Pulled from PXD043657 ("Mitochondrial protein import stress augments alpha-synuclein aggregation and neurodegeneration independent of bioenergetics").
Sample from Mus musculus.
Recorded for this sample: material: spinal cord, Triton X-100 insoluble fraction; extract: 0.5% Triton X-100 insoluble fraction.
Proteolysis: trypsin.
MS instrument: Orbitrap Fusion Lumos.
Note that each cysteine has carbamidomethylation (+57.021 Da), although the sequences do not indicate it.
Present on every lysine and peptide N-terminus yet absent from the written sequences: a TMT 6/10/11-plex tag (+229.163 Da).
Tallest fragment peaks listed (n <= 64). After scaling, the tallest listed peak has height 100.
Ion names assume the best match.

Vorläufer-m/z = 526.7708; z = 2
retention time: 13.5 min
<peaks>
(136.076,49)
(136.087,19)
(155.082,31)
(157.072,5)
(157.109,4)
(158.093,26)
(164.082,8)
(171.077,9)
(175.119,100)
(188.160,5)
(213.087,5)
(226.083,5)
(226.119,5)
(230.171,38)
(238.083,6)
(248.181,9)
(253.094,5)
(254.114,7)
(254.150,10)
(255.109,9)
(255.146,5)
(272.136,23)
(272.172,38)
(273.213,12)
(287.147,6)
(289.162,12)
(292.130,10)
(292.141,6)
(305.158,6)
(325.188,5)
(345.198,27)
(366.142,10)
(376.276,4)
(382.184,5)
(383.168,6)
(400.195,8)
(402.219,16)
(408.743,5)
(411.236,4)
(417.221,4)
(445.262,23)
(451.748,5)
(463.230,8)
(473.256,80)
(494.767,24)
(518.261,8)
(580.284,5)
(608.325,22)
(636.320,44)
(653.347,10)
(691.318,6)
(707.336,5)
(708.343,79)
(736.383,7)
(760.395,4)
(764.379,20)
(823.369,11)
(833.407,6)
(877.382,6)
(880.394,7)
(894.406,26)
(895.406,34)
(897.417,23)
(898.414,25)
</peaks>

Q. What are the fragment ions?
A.
ion	m/z
y1	175.119
y2	289.162
y3	417.221
y4	580.284
y6	708.343
b1	345.198
b2	402.219
b3	473.256
b4	636.320
b5	764.379
y1-H2O	157.109
y1-NH3	158.093
y2-NH3	272.136
y3-NH3	400.195
y6-NH3	691.318
a3	445.262
a4	608.325
a5	736.383
precursor-NH3^2	518.261
internal-YQ	292.130
immonium Y	136.076
whole tag	230.171

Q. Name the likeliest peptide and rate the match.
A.
* DGAYQNR (prob. 99%)

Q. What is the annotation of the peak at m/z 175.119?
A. That peak, m/z 175.119, is y1: the last residue (R), charge 1+.

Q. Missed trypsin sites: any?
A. Missed cleavages: none.